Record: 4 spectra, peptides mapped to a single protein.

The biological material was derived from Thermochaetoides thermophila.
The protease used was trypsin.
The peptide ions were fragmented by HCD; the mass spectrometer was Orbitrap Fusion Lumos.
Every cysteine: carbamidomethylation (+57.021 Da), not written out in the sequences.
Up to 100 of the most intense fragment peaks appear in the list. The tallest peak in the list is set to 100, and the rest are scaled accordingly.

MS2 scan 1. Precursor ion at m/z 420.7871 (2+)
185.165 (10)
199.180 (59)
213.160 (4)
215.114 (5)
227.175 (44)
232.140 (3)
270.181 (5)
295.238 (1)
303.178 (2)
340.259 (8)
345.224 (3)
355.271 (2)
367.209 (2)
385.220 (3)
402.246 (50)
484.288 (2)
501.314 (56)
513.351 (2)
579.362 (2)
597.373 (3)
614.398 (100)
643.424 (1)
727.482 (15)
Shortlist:
* LLLVGLGR (0.99)
Peak identities:
  185.165 LV-CO internal
  199.180 a2
  213.160 LV internal
  215.114 y2-NH3
  227.175 b2
  232.140 y2
  270.181 LVG internal
  340.259 b3
  345.224 y3
  385.220 y4-NH3
  402.246 y4
  484.288 y5-NH3
  501.314 y5
  597.373 y6-NH3
  614.398 y6
  727.482 y7

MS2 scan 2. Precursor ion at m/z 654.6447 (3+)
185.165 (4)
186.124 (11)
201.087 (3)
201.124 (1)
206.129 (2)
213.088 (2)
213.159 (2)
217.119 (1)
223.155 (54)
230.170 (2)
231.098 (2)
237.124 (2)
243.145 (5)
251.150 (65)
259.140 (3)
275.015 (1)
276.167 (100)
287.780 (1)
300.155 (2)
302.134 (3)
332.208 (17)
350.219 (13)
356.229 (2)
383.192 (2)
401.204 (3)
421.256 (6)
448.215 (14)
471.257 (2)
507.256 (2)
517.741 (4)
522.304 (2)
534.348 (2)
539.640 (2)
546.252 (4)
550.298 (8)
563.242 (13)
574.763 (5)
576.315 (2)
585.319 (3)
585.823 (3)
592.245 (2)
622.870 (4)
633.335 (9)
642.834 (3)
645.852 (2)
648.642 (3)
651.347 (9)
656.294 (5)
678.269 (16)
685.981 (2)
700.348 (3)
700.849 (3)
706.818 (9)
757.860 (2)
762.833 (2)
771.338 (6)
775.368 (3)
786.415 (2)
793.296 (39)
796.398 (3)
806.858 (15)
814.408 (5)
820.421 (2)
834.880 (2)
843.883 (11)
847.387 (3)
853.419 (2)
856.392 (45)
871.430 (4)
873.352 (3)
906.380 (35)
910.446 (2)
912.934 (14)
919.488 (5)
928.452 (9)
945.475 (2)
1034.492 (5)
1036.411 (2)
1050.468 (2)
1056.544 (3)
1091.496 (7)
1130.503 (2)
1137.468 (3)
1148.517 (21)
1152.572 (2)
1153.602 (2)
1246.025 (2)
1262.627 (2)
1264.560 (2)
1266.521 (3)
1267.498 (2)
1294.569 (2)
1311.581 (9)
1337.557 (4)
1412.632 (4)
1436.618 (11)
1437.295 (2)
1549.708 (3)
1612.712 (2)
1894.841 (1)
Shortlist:
* HLVAETYGGKIDDDGDTR (0.99)
Peak identities:
  185.165 LV-CO internal
  186.124 GK internal
  201.087 AE internal
  213.088 ET-H2O internal
  213.159 LV internal
  223.155 a2
  231.098 ET internal
  243.145 GGK internal
  251.150 b2
  259.140 y2-NH3
  276.167 y2
  300.155 VAE internal
  302.134 AET internal
  332.208 b3-H2O
  350.219 b3
  356.229 GGKI internal
  401.204 VAET internal
  421.256 b4
  448.215 y4
  517.741 y9²⁺
  522.304 a5
  546.252 y10²⁺
  550.298 b5
  563.242 y5
  574.763 y11²⁺
  576.315 b11-H2O²⁺
  585.319 b11²⁺
  585.823 b11²⁺+i
  633.335 b6-H2O
  642.834 b12²⁺
  648.642 parent-H2O³⁺
  651.347 b6
  656.294 y12²⁺
  678.269 y6
  700.348 b13²⁺
  700.849 b13²⁺+i
  706.818 y13²⁺
  757.860 b14²⁺
  762.833 y14-NH3²⁺
  771.338 y14²⁺
  786.415 a7
  793.296 y7
  796.398 b7-H2O
  806.858 y15²⁺
  814.408 b7
  834.880 b16-H2O²⁺
  843.883 b16²⁺
  847.387 y16-H2O²⁺
  853.419 b8-H2O
  856.392 y16²⁺
  871.430 b8
  906.380 y8
  910.446 b9-H2O
  912.934 y17²⁺
  928.452 b9
  1056.544 b10
  1091.496 y10
  1130.503 y11-H2O
  1148.517 y11
  1311.581 y12
  1412.632 y13
  1612.712 y15

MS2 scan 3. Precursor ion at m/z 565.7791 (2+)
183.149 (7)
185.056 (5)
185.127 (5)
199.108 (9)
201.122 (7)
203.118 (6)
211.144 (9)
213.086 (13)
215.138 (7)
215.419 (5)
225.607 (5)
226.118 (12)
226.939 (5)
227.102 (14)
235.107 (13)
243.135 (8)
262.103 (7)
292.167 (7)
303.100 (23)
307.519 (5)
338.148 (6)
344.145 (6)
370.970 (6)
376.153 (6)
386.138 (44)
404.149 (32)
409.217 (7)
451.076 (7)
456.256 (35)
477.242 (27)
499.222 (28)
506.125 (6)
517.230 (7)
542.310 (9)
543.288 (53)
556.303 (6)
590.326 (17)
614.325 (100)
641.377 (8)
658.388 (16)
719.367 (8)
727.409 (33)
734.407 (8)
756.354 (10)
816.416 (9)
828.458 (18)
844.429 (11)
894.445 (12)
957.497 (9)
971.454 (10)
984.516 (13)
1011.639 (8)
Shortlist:
* (+42.01)-METLASPSPR (0.99)
Peak identities:
  185.127 LA internal
  215.138 TL internal
  303.100 b2
  376.153 a3
  386.138 b3-H2O
  404.149 b3
  456.256 y4
  499.222 b4-H2O
  517.230 b4
  543.288 y5
  614.325 y6
  727.409 y7
  828.458 y8
  957.497 y9

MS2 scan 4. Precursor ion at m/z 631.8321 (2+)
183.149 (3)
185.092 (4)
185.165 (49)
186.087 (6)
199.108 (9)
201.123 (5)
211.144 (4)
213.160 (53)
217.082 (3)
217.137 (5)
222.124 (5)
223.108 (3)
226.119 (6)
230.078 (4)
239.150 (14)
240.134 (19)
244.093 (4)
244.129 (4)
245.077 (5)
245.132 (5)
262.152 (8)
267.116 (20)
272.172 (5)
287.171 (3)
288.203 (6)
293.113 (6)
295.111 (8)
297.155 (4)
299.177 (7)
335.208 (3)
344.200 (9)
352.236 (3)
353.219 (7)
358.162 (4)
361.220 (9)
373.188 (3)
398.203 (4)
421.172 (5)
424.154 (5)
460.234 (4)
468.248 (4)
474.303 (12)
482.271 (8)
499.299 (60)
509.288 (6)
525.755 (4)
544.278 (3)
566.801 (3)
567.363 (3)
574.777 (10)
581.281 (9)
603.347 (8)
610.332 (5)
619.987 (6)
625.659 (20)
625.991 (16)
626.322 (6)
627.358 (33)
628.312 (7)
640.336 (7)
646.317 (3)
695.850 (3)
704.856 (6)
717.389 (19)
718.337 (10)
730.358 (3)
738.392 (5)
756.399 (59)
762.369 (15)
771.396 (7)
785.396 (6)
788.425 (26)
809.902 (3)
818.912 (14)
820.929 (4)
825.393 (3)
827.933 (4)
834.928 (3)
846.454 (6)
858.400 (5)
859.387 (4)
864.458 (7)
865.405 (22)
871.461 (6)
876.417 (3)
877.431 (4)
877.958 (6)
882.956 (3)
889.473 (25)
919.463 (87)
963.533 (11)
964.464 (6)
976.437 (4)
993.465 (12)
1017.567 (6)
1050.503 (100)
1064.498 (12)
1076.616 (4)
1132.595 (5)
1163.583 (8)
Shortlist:
* VLMYEQPAGVR (0.99)
Peak identities:
  185.165 a2
  213.160 b2
  217.137 LM-CO internal
  226.119 QP internal
  245.132 LM internal
  267.116 MY-CO internal
  293.113 YE internal
  295.111 MY internal
  297.155 QPA internal
  344.200 b3
  421.172 YEQ internal
  424.154 MYE internal
  460.234 y8²⁺
  482.271 y5-NH3
  499.299 y5
  525.755 y9²⁺
  610.332 y6-NH3
  627.358 y6
  738.392 y7-H2O
  756.399 y7
  919.463 y8
  1050.503 y9
  1163.583 y10
Probably co-isolated: QKIDEFDKTANELVSR, charge 3, m/z 631.66; its peaks: y2 262.152, y3 361.220, y4 474.303, y5 603.347, y6 717.389, y7 788.425, y8 889.473, y9 1017.567, y10 1132.595

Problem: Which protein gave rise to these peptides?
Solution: Dynein heavy chain, cytoplasmic (CTHT_0038920, G0S3U5, Chaetomium thermophilum).